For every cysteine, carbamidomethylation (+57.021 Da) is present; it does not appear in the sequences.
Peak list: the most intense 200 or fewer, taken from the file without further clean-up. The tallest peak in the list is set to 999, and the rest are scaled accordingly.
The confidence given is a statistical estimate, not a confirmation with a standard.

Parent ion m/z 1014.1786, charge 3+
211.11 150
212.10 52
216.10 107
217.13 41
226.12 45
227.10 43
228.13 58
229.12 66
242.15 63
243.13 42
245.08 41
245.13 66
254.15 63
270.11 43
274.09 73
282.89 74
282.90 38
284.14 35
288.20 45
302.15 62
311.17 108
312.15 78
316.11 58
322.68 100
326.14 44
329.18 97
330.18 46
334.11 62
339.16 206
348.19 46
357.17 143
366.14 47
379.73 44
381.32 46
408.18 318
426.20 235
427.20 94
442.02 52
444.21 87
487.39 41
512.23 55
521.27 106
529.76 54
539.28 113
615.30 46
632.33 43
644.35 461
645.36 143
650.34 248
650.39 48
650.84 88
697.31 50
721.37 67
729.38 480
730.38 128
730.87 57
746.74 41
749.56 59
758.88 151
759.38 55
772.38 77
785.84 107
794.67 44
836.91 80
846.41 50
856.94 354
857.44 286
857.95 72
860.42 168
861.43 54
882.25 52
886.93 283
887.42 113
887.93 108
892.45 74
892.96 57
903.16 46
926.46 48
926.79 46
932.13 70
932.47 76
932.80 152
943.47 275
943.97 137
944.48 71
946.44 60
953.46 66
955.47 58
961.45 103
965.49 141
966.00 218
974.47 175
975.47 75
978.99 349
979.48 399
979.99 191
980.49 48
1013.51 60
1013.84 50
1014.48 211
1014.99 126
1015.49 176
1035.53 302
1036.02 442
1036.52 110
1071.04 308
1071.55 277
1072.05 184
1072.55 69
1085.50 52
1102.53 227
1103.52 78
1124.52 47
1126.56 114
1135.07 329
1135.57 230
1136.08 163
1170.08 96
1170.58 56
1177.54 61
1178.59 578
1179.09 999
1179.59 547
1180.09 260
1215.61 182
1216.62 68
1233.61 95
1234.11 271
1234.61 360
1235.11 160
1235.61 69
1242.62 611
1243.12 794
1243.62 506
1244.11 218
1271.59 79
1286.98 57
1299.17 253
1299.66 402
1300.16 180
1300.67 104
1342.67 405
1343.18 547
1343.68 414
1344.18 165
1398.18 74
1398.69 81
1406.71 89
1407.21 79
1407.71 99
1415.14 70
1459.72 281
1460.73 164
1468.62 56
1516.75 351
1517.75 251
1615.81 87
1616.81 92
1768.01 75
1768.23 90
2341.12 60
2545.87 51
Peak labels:
644.35: y5
322.68: y5++
529.76: y9++
650.34: y12++ +AGL
886.93: y16++
943.47: y17++ +L
978.99: y18++ +A
1035.53: y19++ +L
1071.04: y20++ +A
1135.07: y21++ +Q
1178.59: y22++ +S
1242.62: y23++ +Q
1299.17: y24++ +L
1342.67: y25++ +S
1406.71: y26++ +Q
229.12: b2 +EV
357.17: b3 +Q
444.21: b4 +S
772.38: b7 +LQS
1126.56: y21-NH3++
1170.08: y22-NH3++
1233.61: y23-H2O++
1234.11: y23-NH3++
1398.18: y26-NH3++
211.11: b2-H2O
339.16: b3-H2O
426.20: b4-H2O
539.28: b5-H2O
953.46: b9-H2O
329.18: a3
216.10: internal QS
228.13: internal VQ
242.15: internal LQ
245.08: internal ED
316.11: internal EDA
330.18: a3 isotope
427.20: b4-H2O isotope
645.36: y5 isotope
650.84: y12++ isotope
887.42: y16++ isotope
887.93: y16++ 2nd isotope
943.97: y17++ isotope
944.48: y17++ 2nd isotope
979.48: y18++ isotope
979.99: y18++ 2nd isotope
980.49: y18++ 3rd isotope
1036.02: y19++ isotope
1036.52: y19++ 2nd isotope
1071.55: y20++ isotope
1072.05: y20++ 2nd isotope
1072.55: y20++ 3rd isotope
1135.57: y21++ isotope
1136.08: y21++ 2nd isotope
1170.58: y22-NH3++ isotope
1179.09: y22++ isotope
1179.59: y22++ 2nd isotope
1180.09: y22++ 3rd isotope
1234.61: y23-NH3++ isotope
1235.11: y23-NH3++ 2nd isotope
1235.61: y23-NH3++ 3rd isotope
1243.12: y23++ isotope
1243.62: y23++ 2nd isotope
1244.11: y23++ 3rd isotope
1299.66: y24++ isotope
1300.16: y24++ 2nd isotope
1300.67: y24++ 3rd isotope
1343.18: y25++ isotope
1343.68: y25++ 2nd isotope
1344.18: y25++ 3rd isotope
1398.69: y26-NH3++ isotope
1407.21: y26++ isotope
1407.71: y26++ 2nd isotope
Peptide candidates:
1) EVQSLQSQALALTQEDAGLAEVDGQQRR (firm)
Modified residues: none
Cleavages seen: 14 of 27
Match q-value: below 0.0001
Protein match: Spectrin beta chain (SPTBN2, A0A671YL46)
Location: 1438-1465
Species: Sparus aurata
Measured neutral mass: 3039.514 Da
Residues whose order the peaks leave open: E1-V2, T13-D16, A17-L19, A20-D23, G24-R28

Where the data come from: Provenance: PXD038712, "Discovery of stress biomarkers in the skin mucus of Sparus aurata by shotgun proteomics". The sample derives from Sparus aurata. Recorded for this sample: material: skin mucus; treatment: hypoxia. The peptides result from digestion with trypsin. For these measurements the instrument was Q Exactive.